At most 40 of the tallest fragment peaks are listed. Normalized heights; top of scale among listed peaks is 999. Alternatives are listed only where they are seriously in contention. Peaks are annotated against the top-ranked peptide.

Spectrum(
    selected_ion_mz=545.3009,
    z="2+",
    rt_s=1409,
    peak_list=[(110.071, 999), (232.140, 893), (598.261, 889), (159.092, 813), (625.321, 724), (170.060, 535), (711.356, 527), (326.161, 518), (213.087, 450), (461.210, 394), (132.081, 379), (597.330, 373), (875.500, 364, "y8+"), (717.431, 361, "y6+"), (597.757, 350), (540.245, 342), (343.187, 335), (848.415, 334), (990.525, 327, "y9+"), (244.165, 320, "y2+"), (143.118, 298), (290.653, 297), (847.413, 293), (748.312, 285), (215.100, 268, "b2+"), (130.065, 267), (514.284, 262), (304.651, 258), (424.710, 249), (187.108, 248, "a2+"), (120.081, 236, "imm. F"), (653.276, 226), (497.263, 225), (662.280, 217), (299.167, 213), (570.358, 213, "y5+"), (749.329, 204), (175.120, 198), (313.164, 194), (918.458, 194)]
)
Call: VN[Deamidated]GTFVVQPK (99%)
Modified residues: deamidation on N2
Molecular formula: C50H80N12O15
Monoisotopic mass: 1088.5866 Da
Explained intensity: 16%
Cleavages seen: 5 of 9
Measured neutral mass: 1088.587 Da

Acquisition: Species sampled: Scophthalmus maximus. Sample conditions: material: liver lipid droplets; time: 48 hours post-injection; treatment: PBS injection (control). Proteolytic enzyme: trypsin. Instrument and fragmentation method: Q Exactive HF, HCD.